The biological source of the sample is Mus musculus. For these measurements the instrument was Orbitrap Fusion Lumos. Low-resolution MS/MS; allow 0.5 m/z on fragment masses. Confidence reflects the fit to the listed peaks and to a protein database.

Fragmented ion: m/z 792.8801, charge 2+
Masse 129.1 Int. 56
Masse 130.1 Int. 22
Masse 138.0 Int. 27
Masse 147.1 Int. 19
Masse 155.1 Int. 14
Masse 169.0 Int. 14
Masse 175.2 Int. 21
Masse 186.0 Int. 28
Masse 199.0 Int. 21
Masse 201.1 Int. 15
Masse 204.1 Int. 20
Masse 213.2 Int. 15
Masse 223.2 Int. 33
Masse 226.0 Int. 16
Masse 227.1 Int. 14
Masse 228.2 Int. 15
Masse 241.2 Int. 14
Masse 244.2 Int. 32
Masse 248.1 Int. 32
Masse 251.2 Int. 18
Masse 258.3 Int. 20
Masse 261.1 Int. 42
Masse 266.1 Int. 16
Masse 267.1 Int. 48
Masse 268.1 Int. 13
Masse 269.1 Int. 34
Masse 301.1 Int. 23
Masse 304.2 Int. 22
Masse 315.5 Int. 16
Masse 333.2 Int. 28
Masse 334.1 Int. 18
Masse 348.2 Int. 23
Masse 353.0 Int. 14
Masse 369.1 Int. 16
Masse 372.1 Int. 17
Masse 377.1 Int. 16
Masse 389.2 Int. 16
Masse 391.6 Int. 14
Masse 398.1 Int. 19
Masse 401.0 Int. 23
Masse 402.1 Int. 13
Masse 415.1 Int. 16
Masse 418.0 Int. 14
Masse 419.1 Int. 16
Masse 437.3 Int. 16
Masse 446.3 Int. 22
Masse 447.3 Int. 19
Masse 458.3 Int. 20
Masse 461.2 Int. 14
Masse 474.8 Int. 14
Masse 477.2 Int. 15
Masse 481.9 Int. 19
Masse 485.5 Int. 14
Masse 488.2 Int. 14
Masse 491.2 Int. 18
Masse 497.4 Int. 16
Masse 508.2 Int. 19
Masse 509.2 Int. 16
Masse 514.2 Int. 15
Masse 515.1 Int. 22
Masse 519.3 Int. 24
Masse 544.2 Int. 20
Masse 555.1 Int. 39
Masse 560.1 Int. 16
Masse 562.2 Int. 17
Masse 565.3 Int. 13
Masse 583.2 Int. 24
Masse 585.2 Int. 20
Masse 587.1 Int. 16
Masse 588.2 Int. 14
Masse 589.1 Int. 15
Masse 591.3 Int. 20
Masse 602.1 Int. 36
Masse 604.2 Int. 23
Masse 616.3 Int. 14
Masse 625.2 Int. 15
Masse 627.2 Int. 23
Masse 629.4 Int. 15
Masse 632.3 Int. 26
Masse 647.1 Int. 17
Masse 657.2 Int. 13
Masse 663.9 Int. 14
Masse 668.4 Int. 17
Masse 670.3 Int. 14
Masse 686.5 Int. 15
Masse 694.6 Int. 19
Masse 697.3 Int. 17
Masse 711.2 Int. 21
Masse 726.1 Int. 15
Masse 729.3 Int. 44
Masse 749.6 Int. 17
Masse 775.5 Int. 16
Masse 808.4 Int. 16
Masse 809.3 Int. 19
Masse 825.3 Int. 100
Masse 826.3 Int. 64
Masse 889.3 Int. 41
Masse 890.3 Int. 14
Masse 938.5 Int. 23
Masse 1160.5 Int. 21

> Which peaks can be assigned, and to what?
147.1 y1 | 244.2 y2 | 301.1 y3 | 415.1 y4 | 544.2 y5 | 889.3 y8 | 186.0 b2 | 333.2 b3 | 583.2 b5 | 129.1 y1-H2O | 398.1 y4-NH3 | 169.0 b2-NH3 | 890.3 y8 M+1

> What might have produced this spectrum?
1) GQM[Oxidation]LHIPTM[Oxidation]ENGPK 99%

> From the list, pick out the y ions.
y1, y2, y3, y4, y5 and y8.

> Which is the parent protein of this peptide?
Branched-chain-amino-acid aminotransferase, cytosolic (Bcat1, P24288), residues 347 to 360.

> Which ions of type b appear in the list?
b2, b3 and b5.